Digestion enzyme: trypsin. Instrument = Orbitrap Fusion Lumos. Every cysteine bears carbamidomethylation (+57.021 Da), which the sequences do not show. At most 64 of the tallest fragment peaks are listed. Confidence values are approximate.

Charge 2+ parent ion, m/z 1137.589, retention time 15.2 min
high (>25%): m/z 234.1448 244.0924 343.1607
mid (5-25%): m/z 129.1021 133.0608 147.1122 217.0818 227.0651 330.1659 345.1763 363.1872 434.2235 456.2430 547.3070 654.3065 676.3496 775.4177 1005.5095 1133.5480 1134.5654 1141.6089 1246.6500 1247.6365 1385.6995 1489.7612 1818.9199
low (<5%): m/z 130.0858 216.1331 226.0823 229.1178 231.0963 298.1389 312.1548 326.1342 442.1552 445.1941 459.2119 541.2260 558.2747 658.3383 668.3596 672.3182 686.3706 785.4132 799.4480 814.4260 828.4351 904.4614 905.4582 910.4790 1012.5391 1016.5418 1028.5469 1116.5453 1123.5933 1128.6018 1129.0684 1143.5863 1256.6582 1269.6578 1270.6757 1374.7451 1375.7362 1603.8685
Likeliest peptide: DQVISELDKLQTEVELAESK
P(correct): 99%
Mods: none; Elemental formula: C97H164N24O38; Calculated mass: 2273.1638 Da; Cleavages seen: 17 of 19; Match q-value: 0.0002; Precursor neutral mass: 2273.163 Da; Order taken from the database: D1-Q2, S5-E6
Annotated peaks: b2+ (244.0924) | b3+ (343.1607) | y2+ (234.1448) | y4+ (434.2235) | y5+ (547.3070) | y3-H2O+ (345.1763) | y6+ (676.3496) | b4+ (456.2430) | y9+ (1005.5095) | b10+ (1141.6089) | y1-H2O+ (129.1021) | y16+ (1818.9199) | y13+ (1489.7612) | y3+ (363.1872) | b2-NH3+ (227.0651) | y11+ (1246.6500) | y7+ (775.4177) | ISE internal (330.1659) | y1+ (147.1122) | b6-H2O+ (654.3065) | SE internal (217.0818) | ISE-H2O internal (312.1548) | SELD internal (445.1941) | y10-NH3+ (1116.5453) | y1-NH3+ (130.0858) | b10-H2O+ (1123.5933) | b2-H2O+ (226.0823) | y6-H2O+ (658.3383) | y2-H2O+ (216.1331) | p-NH3++ (1129.0684) | y8+ isotope (905.4582) | y8+ (904.4614) | LD internal (229.1178) | TE internal (231.0963) | y12+ (1374.7451) | b6+ (672.3182) | b3-NH3+ (326.1342) | b11+ (1269.6578)